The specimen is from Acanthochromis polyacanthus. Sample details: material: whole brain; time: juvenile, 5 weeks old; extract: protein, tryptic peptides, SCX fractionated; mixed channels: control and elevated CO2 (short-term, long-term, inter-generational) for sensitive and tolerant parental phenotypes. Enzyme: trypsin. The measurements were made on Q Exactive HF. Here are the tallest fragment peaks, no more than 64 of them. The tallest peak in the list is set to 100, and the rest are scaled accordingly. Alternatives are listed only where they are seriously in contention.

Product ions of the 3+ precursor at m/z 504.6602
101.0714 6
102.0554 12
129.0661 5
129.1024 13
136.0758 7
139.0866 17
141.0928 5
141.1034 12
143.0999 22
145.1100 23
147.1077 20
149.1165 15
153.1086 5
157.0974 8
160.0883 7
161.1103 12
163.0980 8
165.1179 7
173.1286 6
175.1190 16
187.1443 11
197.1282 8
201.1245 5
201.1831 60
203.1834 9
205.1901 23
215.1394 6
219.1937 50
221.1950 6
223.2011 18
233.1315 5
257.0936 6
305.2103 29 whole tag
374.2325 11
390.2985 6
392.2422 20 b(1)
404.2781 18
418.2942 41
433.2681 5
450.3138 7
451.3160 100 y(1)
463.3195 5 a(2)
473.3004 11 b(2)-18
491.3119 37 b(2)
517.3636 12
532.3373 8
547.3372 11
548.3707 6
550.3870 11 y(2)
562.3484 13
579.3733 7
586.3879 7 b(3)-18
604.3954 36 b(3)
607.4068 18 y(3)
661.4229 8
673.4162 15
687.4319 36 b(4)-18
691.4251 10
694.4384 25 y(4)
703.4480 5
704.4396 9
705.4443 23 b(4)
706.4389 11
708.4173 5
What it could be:
* [+304.2054]-SVLTISGVK[+304.2054] (almost certain, 99%)
PTMs: an iTRAQ 8-plex tag on the N-terminus and an iTRAQ 8-plex tag on K9
Precursor error: +2.9 ppm
Matched intensity: 36%
Bonds covered: 8 of 8
Measured neutral mass: 1510.959 Da
Residues whose order the peaks leave open: none